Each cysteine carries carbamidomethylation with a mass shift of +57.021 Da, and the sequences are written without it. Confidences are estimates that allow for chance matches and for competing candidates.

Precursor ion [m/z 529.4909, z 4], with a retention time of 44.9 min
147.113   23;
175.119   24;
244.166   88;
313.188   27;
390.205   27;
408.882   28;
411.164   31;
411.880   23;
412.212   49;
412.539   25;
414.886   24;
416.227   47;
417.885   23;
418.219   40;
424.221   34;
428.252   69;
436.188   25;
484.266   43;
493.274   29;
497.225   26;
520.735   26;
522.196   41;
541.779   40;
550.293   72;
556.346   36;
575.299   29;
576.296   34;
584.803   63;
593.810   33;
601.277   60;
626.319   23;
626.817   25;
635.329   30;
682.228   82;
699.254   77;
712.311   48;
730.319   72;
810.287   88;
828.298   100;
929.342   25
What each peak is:
mz,ion
147.113,y(1)
244.166,y(2)
313.188,y(3)-H3PO4
411.164,y(3)
428.252,b(4)
484.266,b(10)-H2O^2
493.274,b(10)^2
522.196,y(4)-NH3
541.779,b(11)-NH3^2
550.293,b(11)^2
556.346,b(5)
584.803,b(12)-H2O^2
593.810,b(12)^2
601.277,y(5)-H3PO4
635.329,b(13)-H2O^2
682.228,y(5)-NH3
699.254,y(5)
730.319,y(6)-H3PO4
810.287,y(6)-H2O
828.298,y(6)
929.342,y(7)
Suggested sequence: KGEIKPSSGTNSTECQS(ph)PK, firm
PTMs: phosphorylation on S17 | Mass error: -0.3 ppm | Share of listed intensity explained: 66% | Backbone bonds with an ion: 10 of 18 | From protein: 5'-3' exoribonuclease 1 (XRN1, P22147) | Position in protein: 1494-1512 | Residues whose order the peaks leave open: K1-I4, P6-T10, C15-Q16

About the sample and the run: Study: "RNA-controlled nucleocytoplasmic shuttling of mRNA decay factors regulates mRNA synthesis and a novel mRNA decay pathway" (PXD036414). The material is from Saccharomyces cerevisiae. Conditions of this sample: treatment: anti-FLAG pull-down (bait Xrn1-FLAG); extract: SDS-PAGE in-gel tryptic digest. Proteins were subjected to digestion with trypsin. These are HCD spectra acquired on Q Exactive.